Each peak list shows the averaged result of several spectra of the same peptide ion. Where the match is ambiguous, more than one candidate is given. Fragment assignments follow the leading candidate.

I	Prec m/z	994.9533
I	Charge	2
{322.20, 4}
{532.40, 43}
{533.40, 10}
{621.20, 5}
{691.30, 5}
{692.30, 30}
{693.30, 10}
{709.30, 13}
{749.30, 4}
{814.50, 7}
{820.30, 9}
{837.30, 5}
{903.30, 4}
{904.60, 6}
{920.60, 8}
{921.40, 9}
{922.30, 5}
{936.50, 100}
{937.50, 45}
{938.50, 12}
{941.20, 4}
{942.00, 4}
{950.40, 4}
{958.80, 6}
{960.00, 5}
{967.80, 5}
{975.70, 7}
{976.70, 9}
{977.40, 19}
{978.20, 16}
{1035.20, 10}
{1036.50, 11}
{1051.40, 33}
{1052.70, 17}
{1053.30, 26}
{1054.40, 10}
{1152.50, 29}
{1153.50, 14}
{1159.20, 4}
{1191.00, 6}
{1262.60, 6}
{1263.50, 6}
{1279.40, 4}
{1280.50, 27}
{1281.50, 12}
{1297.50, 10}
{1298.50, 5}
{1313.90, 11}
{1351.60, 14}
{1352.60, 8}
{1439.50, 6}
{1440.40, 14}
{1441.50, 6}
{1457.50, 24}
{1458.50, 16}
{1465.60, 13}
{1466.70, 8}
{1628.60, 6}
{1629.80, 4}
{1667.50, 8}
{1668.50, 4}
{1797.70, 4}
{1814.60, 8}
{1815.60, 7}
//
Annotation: y2 322.20 | y4 532.40 | y4 13C 533.40 | b5-NH3 621.20 | b6-H2O 691.30 | y5 or b6-NH3 692.30 | b6 709.30 | b7-NH3 820.30 | b7 837.30 | b8-NH3 921.40 | b8-NH3 13C 922.30 | y7 936.50 | y7 13C 937.50 | b9-H2O 1035.20 | b9-NH3 1036.50 | y8 1051.40 | b9 1053.30 | b9 13C 1054.40 | y9 1152.50 | y9 13C 1153.50 | y10-H2O 1262.60 | b11-H2O 1279.40 | y10 or b11-NH3 1280.50 | b11 1297.50 | b11 13C 1298.50 | y11 1351.60 | y11 13C 1352.60 | b12-H2O 1439.50 | b12-NH3 1440.40 | b12-NH3 13C 1441.50 | b12 1457.50 | b12 13C 1458.50 | y12 1465.60 | y12 13C 1466.70 | y13 1628.60 | b14 1667.50 | b14 13C 1668.50 | b15-NH3 1797.70 | b15 1814.60 | b15 13C 1815.60
Top hit: SC(cam)IYNAQTDPFC(cam)PIFR
Est. probability: 99%
Competing matches: none in contention
Elemental formula: C88H129N23O26S2
Bond coverage: 11 of 15
Source protein: P2X purinoceptor 4 (P2rx4, P51577)
Protein positions: 216-231
Species: Rattus norvegicus

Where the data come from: Organism: Rattus norvegicus. The spectra were recorded with CID fragmentation. Fragments were measured at unit resolution, so match them within 0.5 m/z.